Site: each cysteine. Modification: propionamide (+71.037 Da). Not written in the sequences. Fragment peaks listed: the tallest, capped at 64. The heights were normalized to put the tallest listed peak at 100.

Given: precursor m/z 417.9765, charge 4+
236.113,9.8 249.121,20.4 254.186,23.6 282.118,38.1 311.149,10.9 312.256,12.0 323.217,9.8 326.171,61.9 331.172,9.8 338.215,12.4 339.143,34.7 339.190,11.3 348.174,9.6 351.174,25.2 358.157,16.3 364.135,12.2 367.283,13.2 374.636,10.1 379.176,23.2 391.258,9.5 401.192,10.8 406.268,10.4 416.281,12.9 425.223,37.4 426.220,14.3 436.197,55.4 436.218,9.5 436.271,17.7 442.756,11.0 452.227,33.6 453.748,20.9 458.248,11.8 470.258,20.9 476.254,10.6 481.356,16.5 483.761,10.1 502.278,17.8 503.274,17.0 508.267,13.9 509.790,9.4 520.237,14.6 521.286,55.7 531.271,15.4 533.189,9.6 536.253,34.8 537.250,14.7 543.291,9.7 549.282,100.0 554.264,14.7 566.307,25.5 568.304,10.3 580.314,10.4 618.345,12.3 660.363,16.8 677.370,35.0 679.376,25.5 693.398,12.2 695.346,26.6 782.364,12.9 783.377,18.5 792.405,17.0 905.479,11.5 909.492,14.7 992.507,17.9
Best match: PSGHGLKPLDIEFMK (firm, 99%)
PTMs: none
Chemical formula: C76H121N19O21S
Calculated mass: 1667.8705 Da
Share of listed intensity explained: 46%
Protein match: Septin-7 (SEPTIN7, Q16181)
Location: 167-181
Specificity: one end was not made by the enzyme
Order taken from the database: P1-H4, P8-L9, D10-I11, F13-M14
Interpreted peaks:
282.118: internal SGH
326.171: internal PLD
339.143: internal SGHG
339.190: b7^2
379.176: b4
425.223: y3
436.197: b5
436.271: internal HGLK
508.267: b14^3
521.286: a6
531.271: b6-H2O
536.253: y4-H2O
549.282: b6
554.264: y4
677.370: b7
782.364: y6
992.507: y8

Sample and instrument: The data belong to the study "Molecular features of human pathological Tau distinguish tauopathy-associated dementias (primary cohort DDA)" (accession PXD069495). Organism of origin: Homo sapiens. Experimental condition: material: cerebral cortex; clinical group: chronic traumatic encephalopathy; extract: sarkosyl-insoluble fraction. Enzyme used for proteolysis: trypsin. Note that the instrument was timsTOF Pro.